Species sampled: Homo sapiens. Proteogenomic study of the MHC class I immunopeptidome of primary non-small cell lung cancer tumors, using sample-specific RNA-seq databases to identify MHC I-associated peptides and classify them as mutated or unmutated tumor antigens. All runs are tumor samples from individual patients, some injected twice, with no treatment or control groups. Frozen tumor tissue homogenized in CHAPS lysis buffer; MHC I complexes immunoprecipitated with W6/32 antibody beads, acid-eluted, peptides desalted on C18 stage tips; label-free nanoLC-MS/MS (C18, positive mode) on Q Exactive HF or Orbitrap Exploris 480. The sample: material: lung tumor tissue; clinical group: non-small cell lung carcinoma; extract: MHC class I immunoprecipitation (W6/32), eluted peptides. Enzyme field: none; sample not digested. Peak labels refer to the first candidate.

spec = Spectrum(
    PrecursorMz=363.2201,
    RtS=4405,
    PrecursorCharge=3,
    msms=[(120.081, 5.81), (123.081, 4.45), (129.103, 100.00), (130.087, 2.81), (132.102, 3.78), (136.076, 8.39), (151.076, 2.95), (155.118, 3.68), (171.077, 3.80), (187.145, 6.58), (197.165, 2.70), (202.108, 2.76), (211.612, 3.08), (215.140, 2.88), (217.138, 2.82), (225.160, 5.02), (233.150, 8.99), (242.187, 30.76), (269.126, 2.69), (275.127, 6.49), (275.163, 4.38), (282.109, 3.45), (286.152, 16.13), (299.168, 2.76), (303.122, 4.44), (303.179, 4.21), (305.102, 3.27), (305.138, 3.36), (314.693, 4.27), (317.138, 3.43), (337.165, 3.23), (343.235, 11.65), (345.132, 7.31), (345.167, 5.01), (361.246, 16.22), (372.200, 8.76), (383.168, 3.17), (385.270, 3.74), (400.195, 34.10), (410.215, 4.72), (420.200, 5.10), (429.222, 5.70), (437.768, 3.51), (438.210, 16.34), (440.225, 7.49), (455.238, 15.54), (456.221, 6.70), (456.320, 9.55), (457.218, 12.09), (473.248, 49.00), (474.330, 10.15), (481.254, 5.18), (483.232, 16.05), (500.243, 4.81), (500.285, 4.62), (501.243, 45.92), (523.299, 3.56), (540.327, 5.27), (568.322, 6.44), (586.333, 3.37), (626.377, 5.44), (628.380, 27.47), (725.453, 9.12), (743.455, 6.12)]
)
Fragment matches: 473.248 a4, 501.243 b4, 400.195 b3, 361.246 y3, 286.152 b2, 483.232 b4-H2O, 343.235 y3-H2O, 474.330 y4, 456.320 y4-H2O, 233.150 y2, 372.200 a3, 132.102 y1, 383.168 b3-NH3, 215.140 y2-H2O, 269.126 b2-NH3
Top candidate: RENTLLKTL (0.99)
Chemical formula: C47H86N14O15
Calculated mass: 1086.6397 Da
Mass error: -1.1 ppm
Bonds covered: 7 of 8
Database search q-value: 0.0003
From protein: TSC22 domain family protein 3 (TSC22D3, Q99576)
Measured neutral mass: 1086.638 Da